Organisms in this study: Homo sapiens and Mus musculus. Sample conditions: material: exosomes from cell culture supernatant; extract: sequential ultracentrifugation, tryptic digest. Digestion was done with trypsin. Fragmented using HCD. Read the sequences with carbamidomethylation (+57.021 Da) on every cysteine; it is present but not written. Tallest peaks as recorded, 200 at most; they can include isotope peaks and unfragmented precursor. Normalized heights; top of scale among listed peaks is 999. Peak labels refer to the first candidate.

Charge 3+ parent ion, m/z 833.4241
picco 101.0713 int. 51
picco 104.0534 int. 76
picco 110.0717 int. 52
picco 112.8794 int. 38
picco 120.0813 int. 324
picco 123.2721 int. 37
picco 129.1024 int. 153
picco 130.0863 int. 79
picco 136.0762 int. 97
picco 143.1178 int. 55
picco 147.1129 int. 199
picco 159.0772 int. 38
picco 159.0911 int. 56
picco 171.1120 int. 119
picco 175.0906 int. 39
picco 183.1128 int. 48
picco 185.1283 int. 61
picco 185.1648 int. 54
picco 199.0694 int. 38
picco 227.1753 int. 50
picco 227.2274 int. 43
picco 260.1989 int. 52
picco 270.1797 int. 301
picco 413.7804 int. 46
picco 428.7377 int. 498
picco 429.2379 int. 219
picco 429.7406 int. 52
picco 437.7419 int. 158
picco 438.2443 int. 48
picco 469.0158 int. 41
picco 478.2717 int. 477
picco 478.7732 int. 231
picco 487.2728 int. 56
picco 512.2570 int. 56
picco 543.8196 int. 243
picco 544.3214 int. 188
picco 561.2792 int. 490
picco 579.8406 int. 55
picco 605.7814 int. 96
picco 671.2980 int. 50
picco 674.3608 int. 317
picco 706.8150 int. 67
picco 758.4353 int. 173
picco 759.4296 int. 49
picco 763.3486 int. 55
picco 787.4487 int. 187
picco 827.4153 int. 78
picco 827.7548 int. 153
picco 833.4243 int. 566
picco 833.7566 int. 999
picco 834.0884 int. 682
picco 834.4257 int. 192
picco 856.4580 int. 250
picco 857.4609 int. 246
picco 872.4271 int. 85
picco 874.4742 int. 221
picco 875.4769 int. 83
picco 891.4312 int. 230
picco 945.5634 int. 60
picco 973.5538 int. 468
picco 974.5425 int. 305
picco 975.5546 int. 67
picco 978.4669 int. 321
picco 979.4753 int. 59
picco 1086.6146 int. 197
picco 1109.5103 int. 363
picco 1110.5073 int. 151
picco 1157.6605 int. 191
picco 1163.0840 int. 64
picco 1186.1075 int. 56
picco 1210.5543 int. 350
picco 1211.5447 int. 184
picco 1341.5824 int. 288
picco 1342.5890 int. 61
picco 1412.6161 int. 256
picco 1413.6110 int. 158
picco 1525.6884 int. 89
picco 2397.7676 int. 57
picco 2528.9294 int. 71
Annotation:
  147.1129 y1
  260.1989 y2
  891.4312 y7
  978.4669 y8
  1109.5103 y9
  1210.5543 y10
  605.7814 y10 2+
  1341.5824 y11
  671.2980 y11 2+
  1412.6161 y12
  706.8150 y12 2+
  1525.6884 y13
  763.3486 y13 2+
  561.2792 b5
  674.3608 b6
  787.4487 b7
  874.4742 b8
  437.7419 b8 2+
  973.5538 b9
  487.2728 b9 2+
  1086.6146 b10
  543.8196 b10 2+
  1157.6605 b11
  129.1024 y1-H2O
  130.0863 y1-NH3
  1163.0840 y21-NH3 2+
  856.4580 b8-H2O
  428.7377 b8-H2O 2+
  478.2717 b9-H2O 2+
  827.4153 precursor-H2O 3+
  827.7548 precursor-NH3 3+
  833.4243 precursor 3+
  185.1283 int LA
  227.1753 int II
  104.0534 M immonium
  120.0813 F immonium
  429.2379 b8-H2O 2+ iso1
  429.7406 b8-H2O 2+ iso2
  438.2443 b8 2+ iso1
  478.7732 b9-H2O 2+ iso1
  544.3214 b10 2+ iso1
  833.7566 precursor 3+ iso1
  834.0884 precursor 3+ iso2
  834.4257 precursor 3+ iso3
  857.4609 b8-H2O iso1
  875.4769 b8 iso1
  979.4753 y8 iso1
  1110.5073 y9 iso1
  1342.5890 y11 iso1
  1413.6110 y12 iso1
Suggested sequence: RFAADIISVLAMTMSGERECLK (confidence 0.99)
Modifications: only the fixed ones | Formula: C106H180N30O33S3 | Error: +0.5 ppm | Bonds covered: 13 of 21 | Protein's organism: Homo sapiens | Measured neutral mass: 2497.250 Da | Order not fixed by the main ion series: R1-D5, G16-C20